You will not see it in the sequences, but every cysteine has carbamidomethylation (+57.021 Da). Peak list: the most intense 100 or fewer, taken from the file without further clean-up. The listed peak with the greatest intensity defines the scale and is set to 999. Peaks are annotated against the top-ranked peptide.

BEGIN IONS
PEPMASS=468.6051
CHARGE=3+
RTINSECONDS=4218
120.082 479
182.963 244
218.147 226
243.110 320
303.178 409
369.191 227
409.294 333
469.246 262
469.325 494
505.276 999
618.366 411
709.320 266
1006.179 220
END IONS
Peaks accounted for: 303.178 y3, 505.276 y5, 618.366 y6, 243.110 internal NQ, 120.082 Imm-F
Plausible peptides: {"VNQAIFLLTTGAR": 0.45, "VNQAIFLITTGAR": 0.45}

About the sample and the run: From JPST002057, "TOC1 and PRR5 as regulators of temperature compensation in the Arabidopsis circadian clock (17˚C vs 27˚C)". The specimen is from Arabidopsis thaliana. Proteolysis: trypsin. Peptides were fragmented with HCD and the spectra were recorded on Orbitrap Exploris 480.